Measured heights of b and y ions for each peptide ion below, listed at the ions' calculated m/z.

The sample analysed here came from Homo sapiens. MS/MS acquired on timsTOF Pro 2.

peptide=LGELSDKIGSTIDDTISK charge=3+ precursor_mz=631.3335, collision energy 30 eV
300.16:100 [b3] / 678.33:83 [y6] / 1036.52:69 [y10] / 740.38:59 [y14^2+] / 889.95:55 [y17^2+] / 773.39:50 [b15^2+] / 861.44:46 [y16^2+] / 563.30:45 [y5] / 1149.60:45 [y11] / 892.46:32 [y8] /
796.92:31 [y15^2+] / 413.24:28 [b4] / 791.41:28 [y7] / 551.29:27 [b11^2+] / 639.35:24 [y12^2+] / 696.86:24 [y13^2+] / 873.44:21 [b17^2+] / 396.21:20 [y7^2+] / 979.49:17 [y9] / 1277.69:17 [y12] /
1000.53:11 [b10] / 743.39:9 [b7] / 1101.58:9 [b11] / 1545.76:9 [b15] / 448.28:8 [y4]

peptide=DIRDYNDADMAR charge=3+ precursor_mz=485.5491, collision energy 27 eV
492.22:100 [y4] / 377.20:71 [y3] / 385.22:69 [b3] / 500.25:66 [b4] / 605.25:47 [b10^2+] / 229.12:44 [b2] / 892.38:42 [b7] / 563.26:32 [y5] / 246.16:26 [y2] / 777.35:25 [b6] /
678.29:15 [y6] / 663.31:12 [b5]

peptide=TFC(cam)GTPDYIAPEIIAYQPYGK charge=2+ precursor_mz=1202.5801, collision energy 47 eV
1462.79:100 [y13] / 942.37:62 [b8] / 1349.71:58 [y12] / 592.31:53 [y5] / 464.25:49 [y4] / 1126.49:27 [b10] / 1578.75:27 [b14] / 779.30:24 [b7] / 826.41:22 [y7]

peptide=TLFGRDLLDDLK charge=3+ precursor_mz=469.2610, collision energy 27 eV
522.79:100 [y9^2+] / 803.44:94 [b7] / 260.20:92 [y2] / 831.45:34 [y7] / 596.32:28 [y10^2+]

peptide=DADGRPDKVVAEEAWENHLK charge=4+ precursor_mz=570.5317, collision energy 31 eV
1226.58:100 [y10] / 826.42:98 [y6] / 515.22:94 [b5] / 897.46:94 [y7] / 613.79:89 [y10^2+] / 562.79:83 [b11^2+] / 954.46:74 [b9] / 477.74:68 [b9^2+] / 727.35:66 [b14^2+] / 1155.54:60 [y9] /
727.30:57 [b7] / 640.34:47 [y5] / 1026.50:47 [y8] / 1325.65:34 [y11] / 397.26:26 [y3] / 511.30:23 [y4]

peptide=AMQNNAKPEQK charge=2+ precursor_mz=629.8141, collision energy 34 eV
501.27:100 [y4] / 445.19:55 [b4] / 984.46:30 [b9] / 814.44:28 [y7] / 275.17:25 [y2] / 630.27:25 [b6] / 700.40:24 [y6] / 629.36:24 [y5] / 928.48:24 [y8] / 855.41:12 [b8] /
559.23:7 [b5] / 1056.54:7 [y9] / 404.21:6 [y3] / 331.14:6 [b3]

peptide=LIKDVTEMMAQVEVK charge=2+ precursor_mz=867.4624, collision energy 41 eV
470.30:100 [b4] / 1165.56:76 [y10] / 569.37:66 [b5] / 670.41:58 [b6] / 930.50:58 [b8] / 673.39:52 [y6] / 375.22:42 [y3] / 804.43:40 [y7] / 1359.70:36 [b12] / 474.29:35 [y4] /
1064.51:35 [y9] / 602.35:33 [y5] / 1507.75:33 [y13] / 246.18:31 [y2] / 1061.54:25 [b9] / 1264.63:23 [y11] / 1379.65:23 [y12] / 799.46:15 [b7] / 935.47:11 [y8] / 1260.63:11 [b11] /
1488.74:11 [b13] / 1587.81:11 [b14]

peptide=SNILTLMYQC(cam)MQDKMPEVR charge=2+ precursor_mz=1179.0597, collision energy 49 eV
642.38:100 [b6] / 500.28:84 [y4] / 631.32:33 [y5] / 1133.54:33 [y9] / 759.42:18 [y6] / 1584.70:18 [y12] / 1421.63:16 [y11]

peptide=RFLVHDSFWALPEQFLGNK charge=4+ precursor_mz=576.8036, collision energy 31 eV
466.75:100 [y8^2+] / 428.23:79 [b7^2+] / 384.71:52 [b6^2+] / 431.26:51 [y4] / 855.45:44 [b7] / 318.18:39 [y3] / 501.76:38 [b8^2+] / 835.43:31 [y7] / 578.33:27 [y5] / 594.80:24 [b9^2+] /
630.32:24 [b10^2+] / 932.48:23 [y8] / 653.39:21 [b5] / 417.26:18 [b3] / 768.42:17 [b6] / 261.16:16 [y2] / 516.33:15 [b4] / 706.39:9 [y6]

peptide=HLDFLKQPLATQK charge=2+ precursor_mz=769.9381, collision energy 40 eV
1163.66:100 [b10] / 1288.73:93 [y11] / 376.22:91 [y3] / 447.26:91 [y4] / 657.39:76 [y6] / 251.15:67 [b2] / 560.34:51 [y5] / 366.18:39 [b3] / 626.33:39 [b5] / 513.25:37 [b4] /
1173.70:30 [y10] / 1026.63:21 [y9] / 913.55:18 [y8] / 785.45:16 [y7]